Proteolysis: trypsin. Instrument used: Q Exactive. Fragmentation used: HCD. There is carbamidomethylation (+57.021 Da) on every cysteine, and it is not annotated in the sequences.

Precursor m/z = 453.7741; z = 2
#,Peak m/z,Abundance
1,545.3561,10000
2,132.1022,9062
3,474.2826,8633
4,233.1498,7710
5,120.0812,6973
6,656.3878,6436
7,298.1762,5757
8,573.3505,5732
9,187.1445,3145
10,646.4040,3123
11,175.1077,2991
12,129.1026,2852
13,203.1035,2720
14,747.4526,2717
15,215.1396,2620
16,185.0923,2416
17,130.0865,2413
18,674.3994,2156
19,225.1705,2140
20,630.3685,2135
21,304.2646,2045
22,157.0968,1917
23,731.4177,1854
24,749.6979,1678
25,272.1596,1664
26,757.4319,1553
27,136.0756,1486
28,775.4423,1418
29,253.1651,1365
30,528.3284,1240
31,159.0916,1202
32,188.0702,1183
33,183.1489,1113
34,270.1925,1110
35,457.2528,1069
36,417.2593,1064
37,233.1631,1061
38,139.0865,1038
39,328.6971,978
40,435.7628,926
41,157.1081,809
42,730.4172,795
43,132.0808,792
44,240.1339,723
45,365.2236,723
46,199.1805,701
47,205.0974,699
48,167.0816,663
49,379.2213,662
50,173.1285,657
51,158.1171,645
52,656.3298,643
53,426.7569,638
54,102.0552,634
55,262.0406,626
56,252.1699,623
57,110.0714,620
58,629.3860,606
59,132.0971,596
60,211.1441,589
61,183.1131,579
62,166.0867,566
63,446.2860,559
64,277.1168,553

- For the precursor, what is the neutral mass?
  905.534 Da. Working: subtract the proton mass 1.00728 from the m/z, then multiply by 2.

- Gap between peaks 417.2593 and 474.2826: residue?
  The interval measures 57.0233 and matches glycine (G), residue mass 57.0215.

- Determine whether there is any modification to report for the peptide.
  No, none.

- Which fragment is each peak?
  545.3561: a_5, 132.1022: y_1, 474.2826: b_4, 233.1498: y_2, 120.0812: Imm-F, 656.3878: b_6-18, 573.3505: b_5, 646.4040: a_6, 175.1077: int(TT-28), 129.1026: int(GV-28), 203.1035: int(TT), 747.4526: a_7, 215.1396: y_2-18, 185.0923: int(TT-18), 674.3994: b_6, 157.0968: int(GV), 757.4319: b_7-18, 775.4423: b_7, 253.1651: b_2-17, 270.1925: b_2, 457.2528: b_4-17, 417.2593: b_3, 328.6971: b_6-18^2, 205.0974: int(FG), 379.2213: b_7-18^2, 446.2860: a_4

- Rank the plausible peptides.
  RLFGVTTL 0.99

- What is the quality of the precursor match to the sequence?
  The calculated value is m/z 453.7740, and the resulting error is +0.2 ppm.

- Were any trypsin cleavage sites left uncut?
  1, namely after R1.

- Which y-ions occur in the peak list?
  y1 and y2.